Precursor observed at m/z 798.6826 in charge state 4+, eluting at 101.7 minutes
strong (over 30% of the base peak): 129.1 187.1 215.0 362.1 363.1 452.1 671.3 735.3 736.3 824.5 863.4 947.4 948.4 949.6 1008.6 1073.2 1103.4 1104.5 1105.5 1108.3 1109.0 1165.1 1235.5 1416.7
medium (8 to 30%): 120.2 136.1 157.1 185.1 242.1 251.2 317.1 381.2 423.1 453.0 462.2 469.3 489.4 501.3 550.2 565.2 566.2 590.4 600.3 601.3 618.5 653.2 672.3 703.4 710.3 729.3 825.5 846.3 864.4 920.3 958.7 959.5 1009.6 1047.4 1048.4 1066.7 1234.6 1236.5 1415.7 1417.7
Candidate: RVLLLDN(deam)LSDYIKPGMSVEAIQGIIASM(ox)K
Certainty: 0.60
Observed mass: 3190.701 Da
Marked peaks: 381.2 is y3; 452.1 is y4; 565.2 is y5; 735.3 is y7; 863.4 is y8; 1047.4 is y10; 824.5 is y16 2+; 185.1 is b3 2+; 242.1 is b4 2+; 710.3 is b6; 1416.7 is b12; 1008.6 is b18 2+; 1073.2 is b19 2+; 1108.3 is b20 2+; 1165.1 is b21 2+; 846.3 is y8-NH3; 129.1 is a1 or y1-H2O; 959.5 is y9-NH3 or b17 2+; 136.1 is imm Y; 864.4 is y8 13C; 1417.7 is b12 13C

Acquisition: enzyme=trypsin. Instrument and fragmentation method: Orbitrap Fusion, HCD. Fragment masses are of low resolution, good to about 0.5 m/z.